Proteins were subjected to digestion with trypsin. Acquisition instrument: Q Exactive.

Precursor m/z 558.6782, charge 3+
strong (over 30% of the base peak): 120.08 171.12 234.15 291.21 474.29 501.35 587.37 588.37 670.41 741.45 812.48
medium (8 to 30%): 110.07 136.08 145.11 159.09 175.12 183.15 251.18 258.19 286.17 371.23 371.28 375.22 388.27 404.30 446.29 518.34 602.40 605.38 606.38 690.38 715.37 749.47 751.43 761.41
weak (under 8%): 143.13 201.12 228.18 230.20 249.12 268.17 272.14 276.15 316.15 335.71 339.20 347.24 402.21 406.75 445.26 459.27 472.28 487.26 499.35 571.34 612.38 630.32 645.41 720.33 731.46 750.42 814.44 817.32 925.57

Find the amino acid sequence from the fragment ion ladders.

Precursor m/z = 558.6782, charge = 3+, neutral mass = 1673.013 Da.

The y ladder begins at 19.018 (water plus a proton) and is read from the C-terminus:
y1 291.21: +272.19 = K(+144.10)
y2 404.30: +113.09 = L/I
y3 501.35: +97.05 = P
y4 602.40: +101.05 = T
y5 749.47: +147.07 = F
How far from the last y ion to MH+? 924.55 = residues left unassigned

For the b series, read from the N-terminus and start from a proton (1.007):
b1 276.15: +275.14 = M with the terminal +144.10
b2 375.22: +99.07 = V
b3 474.29: +99.07 = V
b4 571.34: +97.05 = P
b5 670.41: +99.07 = V
b6 741.45: +71.04 = A
b7 812.48: +71.03 = A
b8 925.57: +113.09 = L/I

Calculated mass 1673.019 Da; matched peptide (itraq4)-MVVPVAALFTPLK(itraq4). The steps do not tell L from I, so the letters chosen there are not shown by the ladders.

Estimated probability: 0.99
Fragment matches: immonium F at 120.08, tag ion at 145.11, internal-FT at 249.12, y3^2 at 251.18, internal-PVA at 268.17, b1 at 276.15, y1 at 291.21, internal-PVAA at 339.20, b2 at 375.22, y2 at 404.30, a3 at 446.29, b3 at 474.29, y3 at 501.35, b4 at 571.34, y4 at 602.40, b5 at 670.41, y5-H2O at 731.46, b6 at 741.45, y5 at 749.47, b7 at 812.48, b8 at 925.57